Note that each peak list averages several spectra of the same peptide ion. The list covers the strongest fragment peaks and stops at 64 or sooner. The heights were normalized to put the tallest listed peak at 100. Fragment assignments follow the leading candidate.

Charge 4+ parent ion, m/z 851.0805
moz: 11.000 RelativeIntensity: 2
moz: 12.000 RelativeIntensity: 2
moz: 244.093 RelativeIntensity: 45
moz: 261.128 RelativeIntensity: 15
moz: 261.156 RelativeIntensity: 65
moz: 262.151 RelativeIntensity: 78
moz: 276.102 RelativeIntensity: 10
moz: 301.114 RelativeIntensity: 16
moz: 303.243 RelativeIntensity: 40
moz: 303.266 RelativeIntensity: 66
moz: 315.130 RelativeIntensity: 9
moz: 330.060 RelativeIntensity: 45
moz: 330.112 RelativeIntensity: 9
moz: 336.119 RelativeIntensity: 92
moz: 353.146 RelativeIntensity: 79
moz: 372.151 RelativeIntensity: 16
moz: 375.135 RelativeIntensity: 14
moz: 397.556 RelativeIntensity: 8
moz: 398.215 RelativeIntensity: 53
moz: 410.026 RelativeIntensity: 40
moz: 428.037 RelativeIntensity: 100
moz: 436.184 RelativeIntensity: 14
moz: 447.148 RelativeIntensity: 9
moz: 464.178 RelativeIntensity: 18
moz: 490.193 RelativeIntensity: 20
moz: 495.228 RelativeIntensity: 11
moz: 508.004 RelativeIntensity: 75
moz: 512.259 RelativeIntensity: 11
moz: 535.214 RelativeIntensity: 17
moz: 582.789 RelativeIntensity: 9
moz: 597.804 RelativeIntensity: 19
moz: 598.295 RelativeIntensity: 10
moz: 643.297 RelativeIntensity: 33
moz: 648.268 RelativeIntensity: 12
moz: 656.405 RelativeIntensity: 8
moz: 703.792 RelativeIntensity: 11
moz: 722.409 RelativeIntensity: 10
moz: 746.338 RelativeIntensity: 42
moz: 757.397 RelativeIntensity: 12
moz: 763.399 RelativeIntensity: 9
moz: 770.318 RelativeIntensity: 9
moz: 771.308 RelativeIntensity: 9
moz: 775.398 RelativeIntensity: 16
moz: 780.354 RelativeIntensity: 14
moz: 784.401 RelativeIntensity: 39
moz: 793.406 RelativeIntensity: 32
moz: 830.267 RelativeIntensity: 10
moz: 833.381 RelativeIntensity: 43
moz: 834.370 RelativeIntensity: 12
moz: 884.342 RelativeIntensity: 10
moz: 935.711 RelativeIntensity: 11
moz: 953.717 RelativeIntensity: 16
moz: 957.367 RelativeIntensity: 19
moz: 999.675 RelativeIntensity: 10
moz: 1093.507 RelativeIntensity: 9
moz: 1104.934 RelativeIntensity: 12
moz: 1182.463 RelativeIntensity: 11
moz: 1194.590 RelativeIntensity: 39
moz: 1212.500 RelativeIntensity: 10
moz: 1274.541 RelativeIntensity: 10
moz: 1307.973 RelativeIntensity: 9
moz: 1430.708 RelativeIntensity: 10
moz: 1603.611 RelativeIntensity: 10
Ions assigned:
m/z 261.156: y3 +GGK
m/z 398.215: y4 +H
m/z 512.259: y5 +N
m/z 643.297: y6 +M
m/z 780.354: y7 +H
m/z 1212.500: y11
m/z 703.792: y13^2 +GH
m/z 1104.934: y20^2
m/z 336.119: b3 +YGD
m/z 464.178: b4 +Q
m/z 535.214: b5 +A
m/z 495.228: y5-17
m/z 447.148: b4-17
m/z 436.184: a4
m/z 276.102: AGM(+15.99) internal
m/z 301.114: GDQ internal
m/z 315.130: DQA internal
m/z 372.151: GDQA internal
Candidates, best first:
  YGDQAMAGM(+15.99)DHSQMMGHMGHGNM(+15.99)NHMNHGGK	15%
  YGDQAMAGMDHSQM(+15.99)MGHMGHGNM(+15.99)NHMNHGGK	10%
  YGDQAMAGMDHSQMM(+15.99)GHMGHGNM(+15.99)NHMNHGGK	10%
  YGDQAM(+15.99)AGMDHSQMMGHMGHGNM(+15.99)NHMNHGGK	10%
Same sequence; the site is what is uncertain.

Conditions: Species sampled: Escherichia coli. Fragmentation was done with HCD.